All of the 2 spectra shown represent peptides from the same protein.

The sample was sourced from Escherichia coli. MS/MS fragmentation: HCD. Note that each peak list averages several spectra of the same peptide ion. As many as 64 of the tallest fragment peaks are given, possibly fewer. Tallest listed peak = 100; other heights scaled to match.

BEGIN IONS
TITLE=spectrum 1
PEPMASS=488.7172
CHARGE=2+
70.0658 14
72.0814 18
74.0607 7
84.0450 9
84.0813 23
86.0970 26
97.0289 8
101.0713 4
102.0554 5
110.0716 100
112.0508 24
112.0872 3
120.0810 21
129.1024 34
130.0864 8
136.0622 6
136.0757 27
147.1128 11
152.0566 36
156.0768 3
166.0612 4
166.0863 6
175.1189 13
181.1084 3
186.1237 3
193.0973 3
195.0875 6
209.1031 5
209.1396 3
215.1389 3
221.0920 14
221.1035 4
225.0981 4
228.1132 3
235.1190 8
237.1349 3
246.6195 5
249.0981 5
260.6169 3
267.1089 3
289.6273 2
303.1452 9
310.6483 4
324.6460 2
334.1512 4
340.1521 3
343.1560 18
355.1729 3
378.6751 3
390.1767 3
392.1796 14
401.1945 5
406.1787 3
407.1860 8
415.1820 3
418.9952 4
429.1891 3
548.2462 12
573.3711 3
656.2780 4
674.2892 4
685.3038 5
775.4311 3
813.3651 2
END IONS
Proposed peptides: {"YGAHGTSHF": "secure"}
Matched peaks: 110.0716: imm(H), 136.0757: imm(Y), 120.0810: imm(F), 343.1560: y6++, 221.0920: b2, 548.2462: y5, 303.1452: y2, 407.1860: y8++, 74.0607: imm(T), 195.0875: internal HG, 166.0863: y1, 401.1945: a4, 685.3038: y6, 209.1031: internal AH, 674.2892: b7, 334.1512: y6-H2O++, 656.2780: b7-H2O, 225.0981: internal SH, 378.6751: y7++, 406.1787: b8++, 193.0973: a2, 429.1891: b4, 390.1767: y3, 181.1084: internal AH-CO, 813.3651: y8

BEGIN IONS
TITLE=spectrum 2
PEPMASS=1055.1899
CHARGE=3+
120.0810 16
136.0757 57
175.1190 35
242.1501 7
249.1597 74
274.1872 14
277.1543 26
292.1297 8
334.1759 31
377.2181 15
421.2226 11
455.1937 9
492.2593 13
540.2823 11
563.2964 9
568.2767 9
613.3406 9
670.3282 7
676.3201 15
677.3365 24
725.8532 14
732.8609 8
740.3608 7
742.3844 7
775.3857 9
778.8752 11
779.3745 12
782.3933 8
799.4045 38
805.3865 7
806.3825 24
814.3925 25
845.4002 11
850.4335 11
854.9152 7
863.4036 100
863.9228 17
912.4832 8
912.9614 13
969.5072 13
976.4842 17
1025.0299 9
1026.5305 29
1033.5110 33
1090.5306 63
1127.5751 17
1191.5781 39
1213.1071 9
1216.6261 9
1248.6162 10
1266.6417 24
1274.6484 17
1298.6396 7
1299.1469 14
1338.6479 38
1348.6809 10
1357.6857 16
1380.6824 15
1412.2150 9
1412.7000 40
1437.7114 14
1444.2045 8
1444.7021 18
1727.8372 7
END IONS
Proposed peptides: {"YIGAYTALM[Oxidation]DGRLDAVVFTGGIGENAAM[Oxidation]VR": "secure"}
Matched peaks: 863.4036: y8, 249.1597: a2, 1090.5306: y11, 136.0757: imm(Y), 1191.5781: y12, 799.4045: y8-CH4SO, 1338.6479: y13, 175.1190: y1, 1033.5110: y10, 334.1759: b3, 1026.5305: y11-CH4SO, 277.1543: b2, 814.3925: b15++, 677.3365: y6, 1266.6417: y25-CH4SO++, 806.3825: y7, 1444.7021: y28++ 13C, 1127.5751: y12-CH4SO, 1274.6484: y13-CH4SO, 863.9228: b16++, 976.4842: y9, 120.0810: imm(F), 274.1872: y2, 1299.1469: y25++ 13C, 1437.7114: y14, 492.2593: y4, 969.5072: y10-CH4SO, 779.3745: b14++ 13C, 421.2226: y3, 778.8752: b14++, 540.2823: a5, 845.4002: y8-H2O, 568.2767: b5, 613.3406: y6-CH4SO, 563.2964: y5, 1025.0299: y20++, 1412.2150: y28-CH4SO++, 292.1297: internal GAY, 1444.2045: y28++, 912.4832: y9-CH4SO, 742.3844: y7-CH4SO, 1298.6396: y25++, 242.1501: internal IGA, 740.3608: b7, 854.9152: b16-H2O++, 805.3865: b15-H2O++

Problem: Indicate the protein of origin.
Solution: Acetate kinase (ackA, P0A6A3).

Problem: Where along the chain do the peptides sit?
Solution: YGAHGTSHF (179-187), YIGAYTALMDGRLDAVVFTGGIGENAAMVR (313-342).

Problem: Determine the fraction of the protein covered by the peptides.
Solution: 39 out of 400 residues (10%).